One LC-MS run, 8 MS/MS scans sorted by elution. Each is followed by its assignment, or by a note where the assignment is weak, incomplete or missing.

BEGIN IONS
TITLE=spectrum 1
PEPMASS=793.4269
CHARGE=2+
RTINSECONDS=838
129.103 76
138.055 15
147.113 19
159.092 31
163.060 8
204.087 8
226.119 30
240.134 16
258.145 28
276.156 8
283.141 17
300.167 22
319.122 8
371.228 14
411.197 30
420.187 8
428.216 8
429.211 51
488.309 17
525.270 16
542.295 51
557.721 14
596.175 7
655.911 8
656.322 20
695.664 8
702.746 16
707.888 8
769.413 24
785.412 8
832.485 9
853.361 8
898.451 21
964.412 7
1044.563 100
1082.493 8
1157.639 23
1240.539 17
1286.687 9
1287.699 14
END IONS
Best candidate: GNKELPDSKEVLEK 99%
Interpreted peaks: 129.10 is y(1)-18 | 147.11 is y(1) | 258.15 is y(2)-18 | 276.16 is y(2) | 283.14 is b(3)-17 | 300.17 is b(3) | 371.23 is y(3)-18 | 411.20 is b(4)-18 | 428.22 is internal PDSK | 429.21 is b(4) | 488.31 is y(4) | 525.27 is b(5)-17 | 542.30 is b(5) | 656.32 is internal PDSKEV | 707.89 is y(12)^2 | 832.49 is y(7) | 1044.56 is y(9) | 1157.64 is y(10) | 1286.69 is y(11) | 1287.70 is y(11) iso1

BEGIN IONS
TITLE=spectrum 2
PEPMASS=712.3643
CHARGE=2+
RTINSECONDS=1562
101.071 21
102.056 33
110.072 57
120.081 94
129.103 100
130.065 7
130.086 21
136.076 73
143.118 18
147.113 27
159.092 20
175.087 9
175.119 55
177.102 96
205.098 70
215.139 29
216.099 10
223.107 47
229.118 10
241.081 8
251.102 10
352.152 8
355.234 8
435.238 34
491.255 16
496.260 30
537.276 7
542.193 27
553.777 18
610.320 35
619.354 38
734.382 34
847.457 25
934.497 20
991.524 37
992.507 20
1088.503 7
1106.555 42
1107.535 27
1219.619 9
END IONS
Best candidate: GFLDGSLDKNTTR 99%
Interpreted peaks: 120.08 is imm(F) | 175.12 is y(1) | 177.10 is a(2) | 205.10 is b(2) | 216.10 is internal NT | 229.12 is internal LD | 491.26 is y(4) | 496.26 is y(9)^2 | 553.78 is y(10)^2 | 610.32 is y(11)^2 | 619.35 is y(5) | 734.38 is y(6) | 847.46 is y(7) | 934.50 is y(8) | 991.52 is y(9) | 1106.56 is y(10) | 1219.62 is y(11)

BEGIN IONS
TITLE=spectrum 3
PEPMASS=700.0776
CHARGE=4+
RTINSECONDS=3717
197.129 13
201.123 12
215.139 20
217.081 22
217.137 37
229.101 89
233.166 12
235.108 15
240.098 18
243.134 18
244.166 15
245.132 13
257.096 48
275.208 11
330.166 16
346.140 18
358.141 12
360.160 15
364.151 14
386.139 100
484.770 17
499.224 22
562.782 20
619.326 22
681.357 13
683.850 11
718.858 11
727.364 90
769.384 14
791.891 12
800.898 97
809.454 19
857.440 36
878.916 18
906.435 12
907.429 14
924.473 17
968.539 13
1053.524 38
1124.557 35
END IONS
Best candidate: EQEWNPEKPDSYAGIFHFNFWR 60%
Interpreted peaks: 240.10 is b(2)-18 | 769.38 is y(5) | 878.92 is y(14)^2 | 906.44 is y(6) | 1053.52 is y(7)

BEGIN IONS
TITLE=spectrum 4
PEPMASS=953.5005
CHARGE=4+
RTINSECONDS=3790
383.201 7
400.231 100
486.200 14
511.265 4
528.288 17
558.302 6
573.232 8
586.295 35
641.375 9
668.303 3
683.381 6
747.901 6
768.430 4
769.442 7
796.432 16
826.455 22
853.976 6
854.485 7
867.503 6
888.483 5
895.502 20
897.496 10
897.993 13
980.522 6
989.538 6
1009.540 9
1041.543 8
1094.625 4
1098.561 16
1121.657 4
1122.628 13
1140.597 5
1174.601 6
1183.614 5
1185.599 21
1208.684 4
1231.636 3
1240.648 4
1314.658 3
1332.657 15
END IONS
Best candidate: ADRGSVPIVNLKDEVLSPSWDSLFSGSQGQLQPGAR 99%
Interpreted peaks: 383.20 is y(4)-17 | 400.23 is y(4) | 486.20 is internal PSWD | 511.27 is y(5)-17 | 528.29 is y(5) | 558.30 is a(6) | 573.23 is internal PSWDS | 586.30 is b(6) | 641.38 is y(6) | 683.38 is b(13)^2 | 747.90 is b(14)^2 | 769.44 is y(7) | 796.43 is b(8) | 826.46 is y(8) | 853.98 is b(16)^2 | 854.49 is b(16)^2 iso1 | 867.50 is a(9) | 888.48 is b(17)-18^2 | 895.50 is b(9) | 897.50 is b(17)^2 | 897.99 is b(17)^2 iso1 | 980.52 is b(19)-18^2 | 989.54 is b(19)^2 | 1009.54 is b(10) | 1041.54 is y(10) | 1098.56 is y(11) | 1122.63 is b(11) | 1174.60 is b(22)-18^2 | 1183.61 is b(22)^2 | 1185.60 is y(12) | 1231.64 is b(23)-17^2 | 1314.66 is y(13)-18 | 1332.66 is y(13)

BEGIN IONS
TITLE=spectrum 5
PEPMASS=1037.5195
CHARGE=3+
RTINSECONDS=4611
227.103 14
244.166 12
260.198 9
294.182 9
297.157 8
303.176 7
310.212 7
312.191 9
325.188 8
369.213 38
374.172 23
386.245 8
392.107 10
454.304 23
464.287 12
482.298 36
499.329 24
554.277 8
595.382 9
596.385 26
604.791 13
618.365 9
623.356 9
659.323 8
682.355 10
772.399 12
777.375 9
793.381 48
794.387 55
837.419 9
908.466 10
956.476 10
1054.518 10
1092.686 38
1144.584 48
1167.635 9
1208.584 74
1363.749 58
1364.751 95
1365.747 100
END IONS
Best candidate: GKVTIPEFVWLAAC[Carbamidomethyl]C[Carbamidomethyl]AVPGEGWAM[Oxidation]GFIK 90%
Interpreted peaks: 260.20 is y(2) | 294.18 is internal TIP-18 | 312.19 is internal TIP | 325.19 is internal AVPG | 369.21 is b(4)-17 | 374.17 is internal PEF | 386.25 is b(4) | 392.11 is internal AC[Carbamidomethyl]C[Carbamidomethyl] | 464.29 is y(4) | 482.30 is b(5)-17 | 499.33 is b(5) | 596.39 is b(6) | 604.79 is y(11)^2 | 618.37 is y(6)-64 | 659.32 is internal PEFVW | 682.36 is y(6) | 1054.52 is y(9) | 1144.58 is y(11)-64 | 1208.58 is y(11)

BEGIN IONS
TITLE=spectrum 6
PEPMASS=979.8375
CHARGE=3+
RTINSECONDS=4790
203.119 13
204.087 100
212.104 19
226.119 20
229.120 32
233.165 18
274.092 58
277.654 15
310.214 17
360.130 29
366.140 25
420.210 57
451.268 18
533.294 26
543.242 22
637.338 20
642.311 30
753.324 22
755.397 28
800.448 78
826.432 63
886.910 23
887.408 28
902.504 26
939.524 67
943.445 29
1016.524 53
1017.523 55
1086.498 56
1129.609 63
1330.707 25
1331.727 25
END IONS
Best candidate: DIEDSIKGELSGHFEDLLLAIVHC[Carbamidomethyl]AR 90%
Interpreted peaks: 229.12 is b(2) | 543.24 is y(4) | 642.31 is y(5) | 755.40 is y(6) | 826.43 is y(7) | 886.91 is b(16)^2 | 887.41 is b(16)^2 iso1 | 939.52 is y(8) | 943.45 is b(17)^2

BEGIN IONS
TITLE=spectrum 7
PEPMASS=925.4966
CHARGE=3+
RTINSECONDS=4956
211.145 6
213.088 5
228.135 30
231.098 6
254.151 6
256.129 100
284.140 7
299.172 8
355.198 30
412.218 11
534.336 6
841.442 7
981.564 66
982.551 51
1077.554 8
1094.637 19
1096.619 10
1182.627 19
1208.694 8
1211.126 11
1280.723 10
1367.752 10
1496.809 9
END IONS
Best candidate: [Acetyl]-AAAVGPLGDGELWQSWLPNHVVFLR 90%
Interpreted peaks: 211.15 is internal PL | 228.14 is a(3) | 254.15 is internal VGP | 256.13 is b(3) | 299.17 is internal AAVG | 355.20 is b(4) | 412.22 is b(5) | 534.34 is y(4) | 841.44 is y(13)^2 | 981.56 is y(8) | 1094.64 is y(9) | 1280.72 is y(10) | 1367.75 is y(11)

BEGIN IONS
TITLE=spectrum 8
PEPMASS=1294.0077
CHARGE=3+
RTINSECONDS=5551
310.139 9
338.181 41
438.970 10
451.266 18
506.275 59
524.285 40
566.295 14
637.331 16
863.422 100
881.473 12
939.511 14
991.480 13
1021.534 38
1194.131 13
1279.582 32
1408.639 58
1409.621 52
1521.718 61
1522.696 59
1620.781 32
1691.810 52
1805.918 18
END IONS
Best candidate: THVSVPETAVLQTVANLDSLIAVIEC[Carbamidomethyl]QQPEADLYR 90%
Interpreted peaks: 338.18 is b(3) | 451.27 is y(3) | 506.28 is b(5)-18 | 524.29 is b(5) | 566.30 is y(4) | 637.33 is y(5) | 863.42 is y(7) | 991.48 is y(8) | 1021.53 is b(10) | 1279.58 is y(10) | 1408.64 is y(11) | 1521.72 is y(12) | 1620.78 is y(13) | 1691.81 is y(14)

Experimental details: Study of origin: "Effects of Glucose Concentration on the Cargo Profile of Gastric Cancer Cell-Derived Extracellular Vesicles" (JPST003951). The sample was obtained from Mus musculus. Sample details: strain: GAN-KP gastric cancer cells; material: extracellular vesicles from conditioned medium. Digestion protease: trypsin. The data come from Q Exactive.